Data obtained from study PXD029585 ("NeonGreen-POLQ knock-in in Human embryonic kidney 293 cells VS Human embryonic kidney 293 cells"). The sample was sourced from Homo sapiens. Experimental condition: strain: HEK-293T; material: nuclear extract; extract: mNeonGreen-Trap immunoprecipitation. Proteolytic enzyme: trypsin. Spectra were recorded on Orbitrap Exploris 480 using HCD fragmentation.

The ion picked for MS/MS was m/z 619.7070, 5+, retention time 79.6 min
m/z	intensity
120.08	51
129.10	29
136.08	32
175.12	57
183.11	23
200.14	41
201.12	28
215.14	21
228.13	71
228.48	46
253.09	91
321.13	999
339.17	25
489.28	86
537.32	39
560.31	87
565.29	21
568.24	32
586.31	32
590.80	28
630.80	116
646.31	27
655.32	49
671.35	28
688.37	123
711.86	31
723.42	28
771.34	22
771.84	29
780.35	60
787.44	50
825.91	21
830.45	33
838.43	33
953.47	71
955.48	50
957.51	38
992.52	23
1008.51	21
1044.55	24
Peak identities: 175.12 (y1+); 537.32 (y4+); 723.42 (y6+); 838.43 (y7+); 953.47 (y8+); 590.80 (y10++); 655.32 (y11++); 711.86 (y12++); 825.91 (y14++); 253.09 (b2+); 568.24 (b5+); 630.80 (b11++); 780.35 (b14++); 646.31 (y11-H2O++); 771.34 (b14-H2O++); 771.84 (b14-NH3++); 120.08 (imm(F))
Peptide call: DHSVEPLRDPNPSDLLENLDDSVFSKR, probability 0.99
PTMs: none; Calculated monoisotopic mass: 3093.5003 Da; Mass error: -0.5 ppm; From protein: Male-specific lethal 1 homolog (MSL1, Q68DK7); Location: 480-506; Species: Homo sapiens; Order not fixed by the main ion series: D1-H2, S3-E5, P6-N11, P12-S13, N18-L19, S22-V23, F24-K26